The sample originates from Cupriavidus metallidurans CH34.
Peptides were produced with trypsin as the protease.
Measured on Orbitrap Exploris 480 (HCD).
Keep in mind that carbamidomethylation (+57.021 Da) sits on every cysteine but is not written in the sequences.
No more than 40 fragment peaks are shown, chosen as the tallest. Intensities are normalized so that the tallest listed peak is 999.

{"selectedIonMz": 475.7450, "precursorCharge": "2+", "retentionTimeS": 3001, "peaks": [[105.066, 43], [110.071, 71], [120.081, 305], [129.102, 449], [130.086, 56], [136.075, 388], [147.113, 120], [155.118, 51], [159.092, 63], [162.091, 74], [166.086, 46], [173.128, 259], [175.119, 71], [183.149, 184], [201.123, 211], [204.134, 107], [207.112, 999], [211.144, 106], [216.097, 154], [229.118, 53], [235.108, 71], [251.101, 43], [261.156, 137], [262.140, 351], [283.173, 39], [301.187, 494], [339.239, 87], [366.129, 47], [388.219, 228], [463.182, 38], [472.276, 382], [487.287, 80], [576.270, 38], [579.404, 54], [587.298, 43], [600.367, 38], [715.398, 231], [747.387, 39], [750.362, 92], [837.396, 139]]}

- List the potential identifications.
  LSYDPIKD
Probability: 99%

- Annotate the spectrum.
  * 262.140 = y2+
* 472.276 = y4+
* 587.298 = y5+
* 750.362 = y6+
* 837.396 = y7+
* 201.123 = b2+
* 576.270 = b5+
* 173.128 = a2+
* 339.239 = int. PIK
* 366.129 = int. SYD
* 463.182 = int. SYDP
* 136.075 = immonium Y